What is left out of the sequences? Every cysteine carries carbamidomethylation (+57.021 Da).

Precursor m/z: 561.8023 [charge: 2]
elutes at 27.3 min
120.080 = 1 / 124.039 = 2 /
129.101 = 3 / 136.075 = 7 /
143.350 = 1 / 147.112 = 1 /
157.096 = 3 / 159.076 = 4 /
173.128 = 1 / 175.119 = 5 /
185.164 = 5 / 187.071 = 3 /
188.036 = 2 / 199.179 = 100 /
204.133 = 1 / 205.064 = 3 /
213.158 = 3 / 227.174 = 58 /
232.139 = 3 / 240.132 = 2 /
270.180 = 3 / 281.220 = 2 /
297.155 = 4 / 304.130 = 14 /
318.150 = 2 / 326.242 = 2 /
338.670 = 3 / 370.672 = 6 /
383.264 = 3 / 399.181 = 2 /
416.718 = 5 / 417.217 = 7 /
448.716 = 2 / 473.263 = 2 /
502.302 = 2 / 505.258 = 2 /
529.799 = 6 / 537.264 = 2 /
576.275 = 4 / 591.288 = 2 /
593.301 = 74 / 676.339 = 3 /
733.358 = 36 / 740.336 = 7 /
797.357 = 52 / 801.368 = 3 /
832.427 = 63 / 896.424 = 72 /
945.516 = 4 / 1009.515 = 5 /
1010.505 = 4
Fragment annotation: 175.119 is y(1) +R; 232.139 is y(2) +G; 593.301 is y(5) +PTY; 297.155 is y(5)^2+; 740.336 is y(6) +M[Oxidation]; 370.672 is y(6)^2+; 797.357 is y(7) +G; 399.181 is y(7)^2+; 896.424 is y(8) +V; 448.716 is y(8)^2+; 1009.515 is y(9) +I; 505.258 is y(9)^2+; 227.174 is b(2) +II; 326.242 is b(3) +V; 383.264 is b(4) +G; 576.275 is y(5)-17; 676.339 is y(6)-64; 338.670 is y(6)-64^2+; 733.358 is y(7)-64; 832.427 is y(8)-64; 416.718 is y(8)-64^2+; 945.516 is y(9)-64; 473.263 is y(9)-64^2+; 199.179 is a(2); 529.799 is p-64^2+; 129.101 is VG-28 internal; 157.096 is VG internal; 185.164 is IV-28 internal; 205.064 is GM[Oxidation] internal; 213.158 is IV internal; 270.180 is IVG internal; 304.130 is VGM[Oxidation] internal; 417.217 is IVGM[Oxidation] internal; 136.075 is immonium Y
Proposed peptide: IIVGM[Oxidation]PTYGR
Conf.: confident, 99%
Modified residues: oxidation on M5
Calculated mass: 1121.5903 Da
Bonds covered: 7 of 9
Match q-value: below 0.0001
Measured neutral mass: 1121.590 Da

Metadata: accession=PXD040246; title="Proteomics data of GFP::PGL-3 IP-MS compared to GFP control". Sample organism: Caenorhabditis elegans. The protein sample was treated with trypsin for digestion. The spectra come from Orbitrap Exploris 480, and fragmentation was by HCD.